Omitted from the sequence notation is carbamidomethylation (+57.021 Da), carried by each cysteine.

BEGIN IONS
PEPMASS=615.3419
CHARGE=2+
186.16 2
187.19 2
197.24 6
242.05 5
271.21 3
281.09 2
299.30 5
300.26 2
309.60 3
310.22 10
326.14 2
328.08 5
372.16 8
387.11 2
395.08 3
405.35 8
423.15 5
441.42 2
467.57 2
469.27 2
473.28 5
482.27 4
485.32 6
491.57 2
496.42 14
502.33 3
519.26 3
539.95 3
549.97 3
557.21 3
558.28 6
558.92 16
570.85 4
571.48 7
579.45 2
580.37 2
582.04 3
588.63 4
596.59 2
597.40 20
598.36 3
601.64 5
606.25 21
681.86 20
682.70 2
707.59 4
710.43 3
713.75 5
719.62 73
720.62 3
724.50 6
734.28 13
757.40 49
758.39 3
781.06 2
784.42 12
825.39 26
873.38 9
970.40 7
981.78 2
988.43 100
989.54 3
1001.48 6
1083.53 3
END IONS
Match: IKYTIDTFTK (confidence 99%)
Mods: none
Error: -0.9 ppm
Share of listed intensity explained: 39%
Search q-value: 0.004
Protein: ATP synthase (Os02g0131300, A3A2T4)
Location: 103-112
Protein's organism: Oryza sativa
Neutral mass: 1228.669 Da
Order not shown by the fragments: T7-T9
Fragment annotation: 310.22 b5++, 405.35 b3, 496.42 y4, 558.92 y9++, 606.25 prec-H2O++, 724.50 y6, 734.28 b6, 825.39 y7, 988.43 y8, 989.54 y8 isotope, 1083.53 b9

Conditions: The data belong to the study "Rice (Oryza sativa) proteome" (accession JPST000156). Species: Oryza sativa. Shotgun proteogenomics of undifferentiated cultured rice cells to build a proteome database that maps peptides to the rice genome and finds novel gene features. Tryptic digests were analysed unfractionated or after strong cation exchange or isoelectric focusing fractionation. The peptides come from proteins digested with trypsin. For these measurements the instrument was LTQ Orbitrap. Expect fragment mass errors of up to 0.5 m/z.